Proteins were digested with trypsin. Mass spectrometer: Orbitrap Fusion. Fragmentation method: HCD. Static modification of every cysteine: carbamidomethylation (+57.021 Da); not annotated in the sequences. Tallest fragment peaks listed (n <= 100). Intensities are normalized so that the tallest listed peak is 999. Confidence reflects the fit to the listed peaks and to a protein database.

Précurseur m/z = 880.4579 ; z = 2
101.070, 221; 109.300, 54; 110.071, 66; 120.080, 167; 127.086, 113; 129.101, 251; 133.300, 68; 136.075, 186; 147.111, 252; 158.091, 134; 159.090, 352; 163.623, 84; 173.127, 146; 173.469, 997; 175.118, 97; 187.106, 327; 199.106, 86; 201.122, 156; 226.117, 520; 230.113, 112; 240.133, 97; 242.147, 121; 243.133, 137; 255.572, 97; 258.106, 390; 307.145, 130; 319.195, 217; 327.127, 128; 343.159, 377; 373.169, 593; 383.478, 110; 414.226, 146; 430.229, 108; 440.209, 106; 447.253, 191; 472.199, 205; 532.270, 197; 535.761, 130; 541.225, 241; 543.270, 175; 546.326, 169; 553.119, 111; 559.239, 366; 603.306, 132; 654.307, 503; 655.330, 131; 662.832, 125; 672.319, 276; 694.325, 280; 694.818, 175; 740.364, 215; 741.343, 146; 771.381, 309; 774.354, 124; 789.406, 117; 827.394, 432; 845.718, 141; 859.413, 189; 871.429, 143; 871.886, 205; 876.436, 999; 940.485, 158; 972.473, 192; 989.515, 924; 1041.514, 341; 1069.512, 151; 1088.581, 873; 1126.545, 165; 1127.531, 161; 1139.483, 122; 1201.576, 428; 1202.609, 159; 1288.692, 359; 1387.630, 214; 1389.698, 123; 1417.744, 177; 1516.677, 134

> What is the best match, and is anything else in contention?
1. DVQESLVISNEVQTAK	99%

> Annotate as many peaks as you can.
- 876.436: y8
- 989.515: y9
- 1088.581: y10
- 654.307: b6-H2O
- 258.106: QE internal
- 343.159: b3
- 559.239: b5
- 1288.692: y12
- 187.106: a2
- 771.381: b7
- 672.319: b6
- 147.111: y1
- 129.101: y1-H2O
- 541.225: b5-H2O
- 101.070: immonium Q
- 319.195: y3
- 472.199: b4
- 447.253: y4
- 859.413: y8-NH3
- 1417.744: y13
- 546.326: y5
- 201.122: y2-NH3
- 789.406: y7
- 230.113: QT internal
- 430.229: y4-NH3